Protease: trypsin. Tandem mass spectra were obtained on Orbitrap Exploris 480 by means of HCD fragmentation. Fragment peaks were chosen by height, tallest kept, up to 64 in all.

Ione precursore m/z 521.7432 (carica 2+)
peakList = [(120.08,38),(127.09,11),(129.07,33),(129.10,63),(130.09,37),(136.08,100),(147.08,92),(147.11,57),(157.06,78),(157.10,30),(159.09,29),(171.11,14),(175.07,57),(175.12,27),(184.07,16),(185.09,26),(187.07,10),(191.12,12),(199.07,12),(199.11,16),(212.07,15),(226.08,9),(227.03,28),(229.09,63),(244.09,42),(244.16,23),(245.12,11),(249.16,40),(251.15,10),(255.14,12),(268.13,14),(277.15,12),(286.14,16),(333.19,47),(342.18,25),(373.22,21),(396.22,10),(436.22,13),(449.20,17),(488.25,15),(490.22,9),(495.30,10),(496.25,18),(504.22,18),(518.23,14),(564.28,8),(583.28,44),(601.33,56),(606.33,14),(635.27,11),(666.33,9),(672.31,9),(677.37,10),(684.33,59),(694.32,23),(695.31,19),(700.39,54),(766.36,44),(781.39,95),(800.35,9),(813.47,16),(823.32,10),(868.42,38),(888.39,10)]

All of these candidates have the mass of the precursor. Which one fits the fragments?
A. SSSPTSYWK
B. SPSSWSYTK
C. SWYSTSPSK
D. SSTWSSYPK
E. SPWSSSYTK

A. Ion matches (b and y): 8 for A, 3 for B, 1 for C, 4 for D and 3 for E.

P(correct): 99%
Fragment annotation: 129.10 = y(1)-H2O; 130.09 = y(1)-NH3; 136.08 = imm. Y; 147.08 = a(2); 147.11 = y(1); 157.06 = b(2)-H2O; 157.10 = internal SP-CO; 159.09 = imm. W; 171.11 = internal PT-CO; 175.07 = b(2); 185.09 = internal SP; 199.11 = internal PT; 244.09 = b(3)-H2O; 268.13 = internal SPT-H2O; 286.14 = internal SPT; 333.19 = y(2); 449.20 = internal PTSY; 496.25 = y(3); 583.28 = y(4); 666.33 = y(5)-H2O; 684.33 = y(5); 781.39 = y(6); 868.42 = y(7)